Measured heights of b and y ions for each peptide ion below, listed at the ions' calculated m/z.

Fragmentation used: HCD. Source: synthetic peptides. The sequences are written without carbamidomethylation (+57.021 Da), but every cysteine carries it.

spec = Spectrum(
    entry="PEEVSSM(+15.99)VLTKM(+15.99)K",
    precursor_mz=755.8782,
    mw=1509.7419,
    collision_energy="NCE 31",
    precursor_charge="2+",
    Mz=np.array([356.145, 227.103, 1056.543, 455.214, 294.148, 147.113, 523.291, 642.831, 636.375, 422.243, 707.352, 1155.611, 542.246, 735.443, 969.511, 1284.654, 1217.608, 776.313, 875.382, 882.479, 988.466, 1089.513, 1413.696]),
    ab=np.array([999, 687, 500, 437, 343, 312, 281, 219, 187, 156, 156, 156, 125, 125, 125, 125, 94, 62, 62, 62, 62, 31, 31]),
    annotation=["b3", "b2", "y9", "b4", "y2", "y1", "y4", "y11(2+)", "y5", "y3", "y12(2+)", "y10", "b5", "y6", "y8", "y11", "b11", "b7", "b8", "y7", "b9", "b10", "y12"]
)

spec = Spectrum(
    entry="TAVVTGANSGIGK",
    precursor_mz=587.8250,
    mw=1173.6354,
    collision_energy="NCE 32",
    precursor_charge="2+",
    Mz=np.array([173.092, 272.160, 804.421, 903.489, 703.373, 204.134, 1002.558, 371.229, 461.272, 374.240, 575.315, 646.352, 402.714, 317.218, 472.277, 147.113, 452.248]),
    ab=np.array([999, 869, 839, 470, 420, 120, 120, 100, 100, 90, 90, 80, 50, 40, 30, 20, 10]),
    annotation=["b2", "b3", "y9", "y10", "y8", "y2", "y11", "b4", "y5", "y4", "y6", "y7", "y9(2+)", "y3", "b5", "y1", "y10(2+)"]
)

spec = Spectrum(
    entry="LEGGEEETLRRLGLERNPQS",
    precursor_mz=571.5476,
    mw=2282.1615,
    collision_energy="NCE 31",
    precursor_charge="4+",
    Mz=np.array([681.019, 724.033, 243.134, 662.012, 599.990]),
    ab=np.array([999, 440, 80, 30, 20]),
    annotation=["y18(3+)", "y19(3+)", "b2", "y17(3+)", "y15(3+)"]
)

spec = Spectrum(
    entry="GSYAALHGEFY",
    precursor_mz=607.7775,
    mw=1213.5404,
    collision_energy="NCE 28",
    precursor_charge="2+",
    Mz=np.array([886.405, 182.081, 907.431, 1033.474, 836.394, 329.150, 652.273, 308.124, 765.357, 1070.494, 700.341, 379.161, 535.751, 145.061, 757.363, 450.198, 563.282, 443.706, 515.214]),
    ab=np.array([999, 929, 719, 709, 559, 549, 300, 230, 230, 210, 150, 110, 110, 100, 90, 60, 30, 20, 10]),
    annotation=["b9", "y1", "y8", "b10", "y7", "y2", "y5", "b3", "y6", "y9", "b7", "b4", "y9(2+)", "b2", "b8", "b5", "b6", "b9(2+)", "y4"]
)

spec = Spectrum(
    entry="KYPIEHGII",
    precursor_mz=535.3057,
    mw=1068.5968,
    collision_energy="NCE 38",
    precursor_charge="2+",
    Mz=np.array([778.446, 439.266, 413.216, 292.166, 132.102, 384.706, 631.345, 389.727, 568.309, 941.509, 245.186]),
    ab=np.array([999, 866, 666, 599, 533, 533, 266, 200, 200, 200, 133]),
    annotation=["y7", "y4", "b7(2+)", "b2", "y1", "b6(2+)", "b5", "y7(2+)", "y5", "y8", "y2"]
)

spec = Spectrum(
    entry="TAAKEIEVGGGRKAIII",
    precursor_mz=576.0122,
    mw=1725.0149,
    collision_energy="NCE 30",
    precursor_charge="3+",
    Mz=np.array([741.425, 743.393, 777.472, 677.906, 173.092, 132.102, 245.186, 797.967, 492.322, 684.883, 884.568, 244.129, 613.385, 372.200, 421.735, 442.787, 501.267, 614.351, 983.636]),
    ab=np.array([999, 629, 569, 470, 430, 400, 400, 390, 280, 270, 270, 210, 110, 100, 100, 100, 100, 90, 90]),
    annotation=["b15(2+)", "b7", "y15(2+)", "y13(2+)", "b2", "y1", "y2", "b16(2+)", "y10(2+)", "b14(2+)", "y9", "b3", "y12(2+)", "b7(2+)", "b8(2+)", "y9(2+)", "b5", "b6", "y10"]
)

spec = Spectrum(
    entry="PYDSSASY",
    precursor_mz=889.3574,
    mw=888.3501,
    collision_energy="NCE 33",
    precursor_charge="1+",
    Mz=np.array([376.150, 463.182, 261.123, 550.214, 269.113, 621.251, 708.284, 182.081, 340.150]),
    ab=np.array([999, 330, 280, 110, 90, 70, 50, 30, 20]),
    annotation=["b3", "b4", "b2", "b5", "y2", "b6", "b7", "y1", "y3"]
)

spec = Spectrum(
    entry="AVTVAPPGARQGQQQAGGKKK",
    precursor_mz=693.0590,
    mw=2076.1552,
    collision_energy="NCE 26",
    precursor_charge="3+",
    Mz=np.array([818.456, 853.974, 954.032, 693.393, 272.160, 903.508, 636.372, 769.929, 371.229, 442.266, 171.113, 745.397, 681.368, 721.403, 780.916]),
    ab=np.array([999, 400, 180, 160, 110, 110, 80, 80, 70, 70, 60, 30, 20, 10, 10]),
    annotation=["y16(2+)", "y17(2+)", "y19(2+)", "b8", "b3", "y18(2+)", "b7", "y15(2+)", "b4", "b5", "b2", "b15(2+)", "b14(2+)", "y14(2+)", "b16(2+)"]
)

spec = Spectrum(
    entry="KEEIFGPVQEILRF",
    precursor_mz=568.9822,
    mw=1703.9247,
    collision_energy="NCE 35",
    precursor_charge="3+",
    Mz=np.array([704.361, 677.398, 805.457, 548.355, 435.271, 322.187, 900.483, 500.271, 401.211, 647.340, 904.525, 501.293, 352.684, 166.086, 258.145, 274.681, 387.187, 403.232, 324.174, 450.745, 529.803, 579.295, 770.430, 801.414, 1028.541, 1157.584, 1001.578, 1058.599]),
    ab=np.array([999, 629, 589, 360, 330, 180, 160, 130, 100, 90, 90, 80, 70, 50, 40, 30, 30, 30, 20, 20, 20, 20, 20, 20, 20, 20, 10, 10]),
    annotation=["b6", "y5", "y6", "y4", "y3", "y2", "b8", "b4", "b7(2+)", "b5", "y7", "y8(2+)", "b6(2+)", "y1", "b2", "y4(2+)", "b3", "y6(2+)", "b5(2+)", "b8(2+)", "y9(2+)", "b10(2+)", "b13(2+)", "b7", "b9", "b10", "y8", "y9"]
)

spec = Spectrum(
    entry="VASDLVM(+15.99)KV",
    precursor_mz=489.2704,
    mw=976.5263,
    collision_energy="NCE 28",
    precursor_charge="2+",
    Mz=np.array([807.428, 171.113, 878.465, 393.217, 492.285, 605.369, 720.396, 246.181, 860.455, 430.731, 258.145, 373.172, 486.256, 118.086, 404.218, 439.736, 303.188, 732.360]),
    ab=np.array([999, 629, 509, 260, 190, 190, 140, 120, 90, 70, 50, 50, 50, 40, 30, 30, 20, 20]),
    annotation=["y7", "b2", "y8", "y3", "y4", "y5", "y6", "y2", "b8", "b8(2+)", "b3", "b4", "b5", "y1", "y7(2+)", "y8(2+)", "y5(2+)", "b7"]
)

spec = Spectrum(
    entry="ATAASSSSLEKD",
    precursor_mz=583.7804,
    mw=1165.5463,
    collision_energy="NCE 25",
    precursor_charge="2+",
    Mz=np.array([852.395, 994.469, 923.432, 173.092, 765.362, 315.166, 262.140, 497.738, 244.129, 678.330, 548.262, 905.421, 402.198, 591.298, 391.182, 489.230, 517.262, 504.266, 426.701, 1095.516, 134.045, 462.219, 576.262, 776.378]),
    ab=np.array([999, 949, 679, 420, 370, 270, 200, 190, 160, 160, 140, 130, 90, 90, 70, 70, 50, 40, 30, 30, 20, 20, 20, 20]),
    annotation=["y8", "y10", "y9", "b2", "y7", "b4", "y2", "y10(2+)", "b3", "y6", "y11(2+)", "b10", "b5", "y5", "y3", "b6", "b11(2+)", "y4", "y8(2+)", "y11", "y1", "y9(2+)", "b7", "b9"]
)